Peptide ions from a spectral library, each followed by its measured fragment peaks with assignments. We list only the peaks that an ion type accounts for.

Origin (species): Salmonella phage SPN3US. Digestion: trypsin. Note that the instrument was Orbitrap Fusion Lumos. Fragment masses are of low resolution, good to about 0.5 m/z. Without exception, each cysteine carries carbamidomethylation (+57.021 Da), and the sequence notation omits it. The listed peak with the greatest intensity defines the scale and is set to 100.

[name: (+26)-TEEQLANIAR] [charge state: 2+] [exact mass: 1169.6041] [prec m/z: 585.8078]
| Peak m/z | INTENSITY | label |
| :-: | :-: | :-: |
| 128.14 | 6 | b1 |
| 157.15 | 6 | y1-H2O |
| 175.17 | 26 | y1 |
| 229.17 | 75 | a2 |
| 239.18 | 9 | b2-H2O |
| 246.21 | 19 | y2 |
| 257.13 | 78 | b2 |
| 342.19 | 10 | y3-NH3 |
| 358.23 | 6 | a3 |
| 359.23 | 13 | y3 |
| 386.25 | 27 | b3 |
| 387.25 | 8 | b3 iso1 |
| 456.30 | 7 | y4-NH3 |
| 473.34 | 32 | y4 |
| 486.17 | 5 | a4 |
| 514.22 | 21 | b4 |
| 544.32 | 96 | y5 |
| 545.45 | 10 | y5 iso1 |
| 576.90 | 14 | prec-H2O²⁺ |
| 627.37 | 6 | b5 |
| 657.42 | 69 | y6 |
| 698.36 | 6 | b6 |
| 768.50 | 20 | y7-NH3 |
| 785.48 | 56 | y7 |
| 786.40 | 8 | y7 iso1 |
| 896.50 | 11 | y8-H2O |
| 897.45 | 13 | a8 or y8-NH3 |
| 914.52 | 100 | y8 |
| 915.56 | 9 | y8 iso1 |
//
Match confidence: 0.85

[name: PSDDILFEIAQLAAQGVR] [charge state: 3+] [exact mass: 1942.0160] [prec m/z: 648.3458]
| Peak m/z | INTENSITY | label |
| :-: | :-: | :-: |
| 120.10 | 52 | immonium F |
| 175.11 | 29 | y1 |
| 300.19 | 18 | b3 |
| 331.22 | 31 | y3 |
| 415.20 | 27 | b4 |
| 457.33 | 13 | y9²⁺ |
| 459.34 | 35 | y4 |
| 528.29 | 30 | b5 |
| 530.30 | 51 | y5 |
| 531.19 | 16 | y5 iso1 |
| 551.34 | 19 | b10²⁺ |
| 584.32 | 24 | y6-NH3 |
| 601.31 | 100 | y6 |
| 602.27 | 16 | y6 iso1 |
| 613.32 | 19 | a6 |
| 641.26 | 35 | b6 |
| 714.41 | 50 | y7 |
| 788.32 | 24 | b7 |
| 842.48 | 43 | y8 |
| 913.49 | 28 | y9 |
| 917.39 | 51 | b8 |
| 918.34 | 12 | b8 iso1 |
| 1030.44 | 13 | b9 |
//
Match confidence: 0.99